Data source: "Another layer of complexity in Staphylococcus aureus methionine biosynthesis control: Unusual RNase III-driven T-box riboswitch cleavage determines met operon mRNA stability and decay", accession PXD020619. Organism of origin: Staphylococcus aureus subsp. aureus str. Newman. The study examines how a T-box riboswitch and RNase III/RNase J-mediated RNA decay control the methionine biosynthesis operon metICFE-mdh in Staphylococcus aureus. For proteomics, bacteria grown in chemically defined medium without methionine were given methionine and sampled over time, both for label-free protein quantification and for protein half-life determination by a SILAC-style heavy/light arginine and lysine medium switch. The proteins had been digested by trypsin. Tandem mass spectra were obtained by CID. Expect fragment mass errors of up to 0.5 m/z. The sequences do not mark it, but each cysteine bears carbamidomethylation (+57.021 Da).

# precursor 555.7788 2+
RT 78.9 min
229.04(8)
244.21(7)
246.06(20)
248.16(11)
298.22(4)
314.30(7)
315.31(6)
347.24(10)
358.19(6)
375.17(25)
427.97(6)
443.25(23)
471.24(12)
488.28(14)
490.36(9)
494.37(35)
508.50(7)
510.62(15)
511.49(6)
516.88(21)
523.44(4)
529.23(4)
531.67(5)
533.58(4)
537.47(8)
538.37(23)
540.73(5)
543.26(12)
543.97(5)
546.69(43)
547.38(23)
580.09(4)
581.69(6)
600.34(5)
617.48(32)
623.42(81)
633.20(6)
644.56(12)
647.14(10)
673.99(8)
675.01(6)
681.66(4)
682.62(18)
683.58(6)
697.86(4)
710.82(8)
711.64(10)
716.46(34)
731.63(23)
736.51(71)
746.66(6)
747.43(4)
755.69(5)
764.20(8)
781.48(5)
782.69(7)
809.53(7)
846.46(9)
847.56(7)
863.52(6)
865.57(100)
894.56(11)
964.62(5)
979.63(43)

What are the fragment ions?
b2-NH3 229.04
b2 246.06
y2 248.16
a3 or y3 347.24
b3-NH3 358.19
b3 375.17
b4-NH3 471.24
b4 488.28
y8 2+ 490.36
y4 494.37
prec-H2O 2+ 546.69
b5-NH3 600.34
b5 617.48
y5 623.42
y6 736.51
b7-NH3 846.46
b7 863.52
y7 865.57
b8 964.62
y8 979.63

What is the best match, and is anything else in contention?
1. MNELEFVTK	near certain